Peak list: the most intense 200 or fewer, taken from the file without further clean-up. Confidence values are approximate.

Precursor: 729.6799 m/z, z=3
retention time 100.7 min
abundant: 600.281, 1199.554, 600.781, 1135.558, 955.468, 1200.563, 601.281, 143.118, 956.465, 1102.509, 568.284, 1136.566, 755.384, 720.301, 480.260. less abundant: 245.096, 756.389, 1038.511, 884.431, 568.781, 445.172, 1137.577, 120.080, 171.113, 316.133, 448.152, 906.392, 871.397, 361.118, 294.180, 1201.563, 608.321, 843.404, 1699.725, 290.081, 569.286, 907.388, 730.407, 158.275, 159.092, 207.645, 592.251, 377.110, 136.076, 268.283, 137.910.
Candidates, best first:
1. GILSC(+57.02)EASAVPM(+15.99)AEFQWFK: 99%
Chemical formula: C99H147N23O29S2 | Calculated monoisotopic mass: 2186.0176 Da | Error: +0.1 ppm | Explained intensity: 90% | Bonds covered: 9 of 18 | Species: Rattus norvegicus
Fragment assignments:
120.080 → immonium F
143.118 → a2
159.092 → immonium W
171.113 → b2
245.096 → int. PM(+15.99)
290.081 → int. C(+57.02)E
294.180 → y2
316.133 → int. PM(+15.99)A
361.118 → int. C(+57.02)EA
377.110 → int. SC(+57.02)E
445.172 → int. PM(+15.99)AE
448.152 → int. SC(+57.02)EA
480.260 → y3
568.284 → y9-CH4SO++
568.781 → y9-CH4SO++ isotope
569.286 → y9-CH4SO++ 2nd isotope
600.281 → y9++
600.781 → y9++ isotope
601.281 → y9++ 2nd isotope
608.321 → y4
720.301 → int. PM(+15.99)AEFQ
755.384 → y5
756.389 → y5 isotope
871.397 → b9-H2O
884.431 → y6
955.468 → y7
956.465 → y7 isotope
1038.511 → y8-CH4SO
1102.509 → y8
1135.558 → y9-CH4SO
1136.566 → y9-CH4SO isotope
1137.577 → y9-CH4SO 2nd isotope
1199.554 → y9
1200.563 → y9 isotope
1201.563 → y9 2nd isotope

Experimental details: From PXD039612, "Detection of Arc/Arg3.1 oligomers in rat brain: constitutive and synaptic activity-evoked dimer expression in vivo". Sample origin: Rattus norvegicus. Proteolytic enzyme: trypsin. Fragmentation was carried out by HCD, with Orbitrap Exploris 480 as the instrument.